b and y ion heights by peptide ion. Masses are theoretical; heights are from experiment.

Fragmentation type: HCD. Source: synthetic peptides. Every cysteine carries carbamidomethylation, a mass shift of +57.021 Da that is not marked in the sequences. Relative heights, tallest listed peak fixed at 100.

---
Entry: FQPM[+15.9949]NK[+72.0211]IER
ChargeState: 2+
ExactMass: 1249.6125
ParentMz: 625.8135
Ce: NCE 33
Mz: [175.119, 276.134, 304.162, 417.246, 488.250, 617.362, 731.405, 878.440, 975.493]
height: [28, 33, 9, 6, 96, 6, 30, 13, 100]
annotation: ["y1", "b2", "y2", "y3", "y7^2+", "y4", "y5", "y6", "y7"]

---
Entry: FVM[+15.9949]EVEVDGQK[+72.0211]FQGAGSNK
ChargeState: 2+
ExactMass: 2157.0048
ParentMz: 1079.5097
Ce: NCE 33
Mz: [147.113, 247.144, 261.156, 348.188, 394.180, 405.209, 476.246, 523.222, 533.268, 622.291, 661.326, 751.333, 808.395, 850.401, 1008.511, 1136.569, 1193.591, 1308.618, 1350.625, 1407.686, 1536.729, 1635.797, 1764.840]
height: [11, 43, 22, 17, 78, 46, 27, 67, 100, 22, 35, 20, 52, 9, 29, 6, 61, 58, 5, 32, 42, 12, 8]
annotation: ["y1", "b2", "y2", "y3", "b3", "y4", "y5", "b4", "y6", "b5", "y7", "b6", "y8", "b7", "y9", "y10", "y11", "y12", "b11", "y13", "y14", "y15", "y16"]

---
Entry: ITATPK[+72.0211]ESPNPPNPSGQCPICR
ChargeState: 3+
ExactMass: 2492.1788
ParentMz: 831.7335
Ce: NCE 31
Mz: [175.119, 215.139, 286.176, 387.224, 450.737, 484.277, 556.285, 594.766, 684.393, 748.840, 813.435, 833.376, 900.467, 997.520, 1080.026, 1111.563, 1140.031, 1188.525, 1190.555, 1208.616, 1419.711, 1496.673, 1660.818]
height: [7, 8, 3, 10, 1, 2, 1, 15, 2, 100, 4, 1, 5, 1, 1, 11, 2, 35, 9, 1, 1, 5, 1]
annotation: ["y1", "b2", "b3", "b4", "b8^2+", "b5", "b10^2+", "y10^2+", "b6", "y13^2+", "b7", "y6", "b8", "b9", "b20^2+", "b10", "y20^2+", "y10", "y21^2+", "b11", "b13", "y13", "b16"]

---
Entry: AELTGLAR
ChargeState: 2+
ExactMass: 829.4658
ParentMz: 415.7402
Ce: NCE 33
Mz: [175.119, 201.087, 246.156, 314.171, 359.240, 415.219, 416.262, 517.309, 585.324, 656.361]
height: [71, 1, 52, 2, 100, 3, 10, 1, 10, 1]
annotation: ["y1", "b2", "y2", "b3", "y3", "b4", "y4", "y5", "b6", "b7"]

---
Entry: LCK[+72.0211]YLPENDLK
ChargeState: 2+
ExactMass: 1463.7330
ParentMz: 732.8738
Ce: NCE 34
Mz: [147.113, 260.197, 375.224, 489.267, 618.309, 715.362, 828.446, 991.509, 1191.626]
height: [8, 11, 4, 13, 5, 100, 28, 29, 16]
annotation: ["y1", "y2", "y3", "y4", "y5", "y6", "y7", "y8", "y9"]

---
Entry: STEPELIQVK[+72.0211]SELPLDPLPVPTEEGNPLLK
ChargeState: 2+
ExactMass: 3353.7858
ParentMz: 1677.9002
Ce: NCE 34
Mz: [189.087, 260.197, 470.334, 544.225, 584.377, 641.398, 657.309, 770.393, 898.452, 926.483, 997.520, 1079.586, 1097.584, 1197.636, 1293.705, 1503.842, 1618.869, 1829.005]
height: [5, 7, 32, 11, 5, 19, 22, 14, 15, 5, 19, 8, 100, 11, 53, 56, 6, 27]
annotation: ["b2", "y2", "y4", "b5", "y5", "y6", "b6", "b7", "b8", "b16^2+", "b9", "y20^2+", "y10", "b10", "y12", "y14", "y15", "y17"]

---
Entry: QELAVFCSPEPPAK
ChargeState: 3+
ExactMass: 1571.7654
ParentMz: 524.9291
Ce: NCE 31
Mz: [147.113, 158.105, 206.631, 218.150, 258.108, 271.153, 315.203, 319.679, 363.195, 371.193, 412.255, 442.230, 516.745, 541.298, 638.351, 688.366, 725.383, 848.397, 885.413, 935.429, 1032.482, 1161.525]
height: [12, 4, 1, 4, 14, 1, 12, 16, 4, 9, 100, 19, 1, 37, 47, 3, 27, 5, 9, 2, 1, 1]
annotation: ["y1", "y3^2+", "y4^2+", "y2", "b2", "y5^2+", "y3", "y6^2+", "y7^2+", "b3", "y4", "b4", "y9^2+", "y5", "y6", "b6", "y7", "b7", "y8", "b8", "y9", "b10"]